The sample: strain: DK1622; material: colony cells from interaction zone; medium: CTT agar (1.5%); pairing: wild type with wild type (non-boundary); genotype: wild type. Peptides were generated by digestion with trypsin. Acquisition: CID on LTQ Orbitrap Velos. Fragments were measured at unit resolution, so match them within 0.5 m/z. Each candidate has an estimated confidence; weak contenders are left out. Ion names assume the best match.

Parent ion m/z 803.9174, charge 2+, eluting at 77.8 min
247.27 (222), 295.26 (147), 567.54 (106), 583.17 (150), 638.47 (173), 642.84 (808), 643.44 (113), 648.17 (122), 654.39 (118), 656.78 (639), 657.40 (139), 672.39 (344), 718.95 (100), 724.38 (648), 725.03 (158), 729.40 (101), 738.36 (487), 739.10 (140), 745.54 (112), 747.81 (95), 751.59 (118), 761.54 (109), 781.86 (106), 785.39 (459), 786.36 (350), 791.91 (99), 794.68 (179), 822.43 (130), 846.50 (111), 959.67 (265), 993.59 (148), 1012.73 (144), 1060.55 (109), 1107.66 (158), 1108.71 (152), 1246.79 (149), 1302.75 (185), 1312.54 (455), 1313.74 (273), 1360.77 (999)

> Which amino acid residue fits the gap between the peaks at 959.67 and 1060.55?
The residue matching the gap of 100.88 is threonine (T), residue mass 101.05.

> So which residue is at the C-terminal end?
Methionine, symbol M.

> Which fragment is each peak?
y2 (247.27) | y6 (648.17) | b7 (745.54) | y7 (761.54) | b8 (846.50) | b9 (959.67) | b10 (1060.55) | b12 (1246.79) | b13 (1360.77)

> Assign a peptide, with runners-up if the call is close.
VHIQGPLTLTDANPM
Estimated probability: 0.99

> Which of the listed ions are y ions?
y2, y6 and y7.

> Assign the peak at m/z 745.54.
m/z: 745.54 | Ion: b7 | Description: the first 7 residues (VHIQGPL), charge 1+